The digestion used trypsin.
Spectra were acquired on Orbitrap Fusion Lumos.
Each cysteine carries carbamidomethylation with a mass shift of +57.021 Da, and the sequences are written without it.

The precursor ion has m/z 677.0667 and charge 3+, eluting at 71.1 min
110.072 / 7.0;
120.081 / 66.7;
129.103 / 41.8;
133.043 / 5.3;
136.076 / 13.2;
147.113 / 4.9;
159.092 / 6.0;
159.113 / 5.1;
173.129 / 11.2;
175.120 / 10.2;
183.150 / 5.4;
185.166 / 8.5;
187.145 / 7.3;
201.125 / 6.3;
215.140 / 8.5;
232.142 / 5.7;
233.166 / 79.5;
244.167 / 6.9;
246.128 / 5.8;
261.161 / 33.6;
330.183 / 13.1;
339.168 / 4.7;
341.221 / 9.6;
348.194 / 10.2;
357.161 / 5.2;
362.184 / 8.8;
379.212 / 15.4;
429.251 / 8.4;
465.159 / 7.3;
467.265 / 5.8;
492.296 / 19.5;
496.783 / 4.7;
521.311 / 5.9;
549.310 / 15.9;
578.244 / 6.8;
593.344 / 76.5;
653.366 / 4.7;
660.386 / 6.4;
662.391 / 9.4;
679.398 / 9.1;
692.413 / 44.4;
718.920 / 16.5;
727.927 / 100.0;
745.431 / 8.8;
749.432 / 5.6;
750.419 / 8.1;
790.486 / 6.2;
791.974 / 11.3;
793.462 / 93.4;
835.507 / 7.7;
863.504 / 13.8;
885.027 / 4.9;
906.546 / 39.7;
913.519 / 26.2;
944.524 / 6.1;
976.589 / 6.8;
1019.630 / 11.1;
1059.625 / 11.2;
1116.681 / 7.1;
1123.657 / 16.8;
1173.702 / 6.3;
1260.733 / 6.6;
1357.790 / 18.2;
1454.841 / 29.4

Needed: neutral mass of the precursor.
2028.178 Da, which is the difference m/z − 1.00728 multiplied by 3.

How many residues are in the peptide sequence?
Its length is 19 residues.

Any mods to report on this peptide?
Nope.

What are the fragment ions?
- imm. F, 120.081
- int(TV-CO), 173.129
- y1, 175.120
- int(LT-CO), 187.145
- int(TV), 201.125
- int(LT), 215.140
- y2, 232.142
- a2, 233.166
- b2, 261.161
- b3-H2O, 330.183
- int(PPSG), 339.168
- b3, 348.194
- y3-NH3, 362.184
- y3, 379.212
- b4-H2O, 429.251
- y4, 492.296
- b10-H2O²⁺, 496.783
- int(PPSGPL), 549.310
- y5, 593.344
- y13²⁺, 679.398
- y6, 692.413
- y14²⁺, 727.927
- y15²⁺, 791.974
- y7, 793.462
- y17²⁺, 885.027
- y8, 906.546
- b9, 913.519
- y9, 1019.630
- y10, 1116.681
- b11, 1123.657
- y11, 1173.702
- y12, 1260.733
- y13, 1357.790
- y14, 1454.841

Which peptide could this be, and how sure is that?
LFSVKPPSGPLLTVTLFGR
How sure: high, 99%

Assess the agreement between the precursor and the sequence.
Since the calculated m/z is 677.0663, the error works out to +0.5 ppm.